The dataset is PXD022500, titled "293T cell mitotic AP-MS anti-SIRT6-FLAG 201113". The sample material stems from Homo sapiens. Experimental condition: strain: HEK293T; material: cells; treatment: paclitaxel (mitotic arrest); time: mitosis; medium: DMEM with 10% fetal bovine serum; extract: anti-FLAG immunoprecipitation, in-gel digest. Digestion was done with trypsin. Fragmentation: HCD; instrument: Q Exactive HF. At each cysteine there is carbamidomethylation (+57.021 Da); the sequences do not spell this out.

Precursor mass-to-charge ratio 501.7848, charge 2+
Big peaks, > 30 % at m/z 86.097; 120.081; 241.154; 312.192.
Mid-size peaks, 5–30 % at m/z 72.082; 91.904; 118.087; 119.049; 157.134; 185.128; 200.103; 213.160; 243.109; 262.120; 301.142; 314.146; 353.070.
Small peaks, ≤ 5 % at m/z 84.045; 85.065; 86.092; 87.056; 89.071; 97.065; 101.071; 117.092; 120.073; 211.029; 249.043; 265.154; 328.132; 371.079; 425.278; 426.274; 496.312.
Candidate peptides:
  (+27.99)-VLAIAQNFV - 0.90
Elemental formula: C47H75N11O13
Precursor mass error: +0.5 ppm
Share of listed intensity explained: 83%
Cleavages seen: 6 of 8
Taxon: Homo sapiens
Annotation: 118.087 (y1+), 265.154 (y2+), 241.154 (b2+), 312.192 (b3+), 425.278 (b4+), 496.312 (b5+), 213.160 (a2+), 157.134 (LA-CO internal), 185.128 (LA internal), 200.103 (AQ internal), 243.109 (QN internal), 262.120 (NF internal), 314.146 (AQN internal), 72.082 (imm V), 84.045 (imm Q-NH3), 86.097 (imm L/I), 87.056 (imm N), 101.071 (imm Q), 120.081 (imm F)